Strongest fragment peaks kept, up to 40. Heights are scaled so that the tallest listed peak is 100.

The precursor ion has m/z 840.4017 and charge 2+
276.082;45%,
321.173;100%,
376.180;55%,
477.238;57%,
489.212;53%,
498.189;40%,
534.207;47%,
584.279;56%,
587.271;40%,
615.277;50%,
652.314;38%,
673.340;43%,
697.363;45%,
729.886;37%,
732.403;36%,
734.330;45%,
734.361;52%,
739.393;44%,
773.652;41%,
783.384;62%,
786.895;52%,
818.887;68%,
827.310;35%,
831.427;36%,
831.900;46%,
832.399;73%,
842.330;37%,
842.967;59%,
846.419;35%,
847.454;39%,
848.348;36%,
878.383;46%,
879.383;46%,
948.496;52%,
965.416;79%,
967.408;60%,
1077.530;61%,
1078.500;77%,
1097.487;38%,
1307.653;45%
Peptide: GGC[Carbamidomethyl]ITLISSEGYVSSK, carrying a sodium ion in place of a proton (+21.982 Da) at an undetermined site
How sure: tentative, 40%
Alternative assignments: something unlisted [tentative, 60%]
Neutral mass: 1678.789 Da
Peak labels:
y3: 321.173
b5: 489.212
b6-H2O: 584.279
b7-H2O: 697.363
y8: 878.383
y8 M+1: 879.383
y9: 965.416
y10: 1078.500
b11: 1097.487

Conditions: Sample organism: Homo sapiens. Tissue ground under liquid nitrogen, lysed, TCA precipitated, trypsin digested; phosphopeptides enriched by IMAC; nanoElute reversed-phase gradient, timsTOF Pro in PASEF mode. Proteins were cut into peptides with trypsin.